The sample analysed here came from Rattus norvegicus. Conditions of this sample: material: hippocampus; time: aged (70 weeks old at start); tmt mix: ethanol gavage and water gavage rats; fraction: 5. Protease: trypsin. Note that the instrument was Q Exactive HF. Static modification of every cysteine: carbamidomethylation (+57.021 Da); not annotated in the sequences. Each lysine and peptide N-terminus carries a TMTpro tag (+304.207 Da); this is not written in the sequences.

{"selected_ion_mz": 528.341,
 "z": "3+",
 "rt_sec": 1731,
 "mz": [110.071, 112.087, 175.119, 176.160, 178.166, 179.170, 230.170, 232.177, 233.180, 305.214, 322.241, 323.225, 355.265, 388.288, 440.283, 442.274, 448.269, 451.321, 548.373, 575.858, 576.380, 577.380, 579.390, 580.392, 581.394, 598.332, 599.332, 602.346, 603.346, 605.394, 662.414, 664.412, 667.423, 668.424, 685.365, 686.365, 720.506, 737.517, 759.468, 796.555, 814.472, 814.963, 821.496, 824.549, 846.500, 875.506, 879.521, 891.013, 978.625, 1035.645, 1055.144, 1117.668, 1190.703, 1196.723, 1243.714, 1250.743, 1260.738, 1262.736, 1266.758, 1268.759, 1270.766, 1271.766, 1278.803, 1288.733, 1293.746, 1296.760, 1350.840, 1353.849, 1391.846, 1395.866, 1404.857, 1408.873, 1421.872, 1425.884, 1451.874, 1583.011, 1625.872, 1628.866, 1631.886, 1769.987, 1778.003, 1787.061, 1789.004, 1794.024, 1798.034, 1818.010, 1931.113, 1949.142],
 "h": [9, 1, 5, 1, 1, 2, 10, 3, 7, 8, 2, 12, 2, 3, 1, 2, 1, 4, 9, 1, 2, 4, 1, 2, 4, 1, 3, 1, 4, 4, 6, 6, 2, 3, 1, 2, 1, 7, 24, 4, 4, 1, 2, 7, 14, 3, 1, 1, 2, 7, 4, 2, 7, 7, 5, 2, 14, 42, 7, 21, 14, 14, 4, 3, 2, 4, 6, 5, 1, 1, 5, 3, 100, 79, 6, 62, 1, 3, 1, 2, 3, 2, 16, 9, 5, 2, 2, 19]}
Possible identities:
1) KSPGGPK | 90%
PTMs: only the fixed ones
Chemical formula: C53[13C]21H126N12[15N]6O18
Theoretical neutral mass: 1582.0024 Da
Matched intensity: 23%
Bond coverage: 6 of 6
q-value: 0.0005
Source protein: Apoptosis inhibitor 5 (Api5, B1WC49)
Protein's organism: Rattus norvegicus
Precursor neutral mass: 1582.001 Da
Peak assignments: 451.321 y1, 548.373 y2, 605.394 y3, 662.414 y4, 759.468 y5, 846.500 y6, 737.517 b1, 824.549 b2, 978.625 b4, 1035.645 b5, 796.555 a2, 1583.011 p, 305.214 tag ion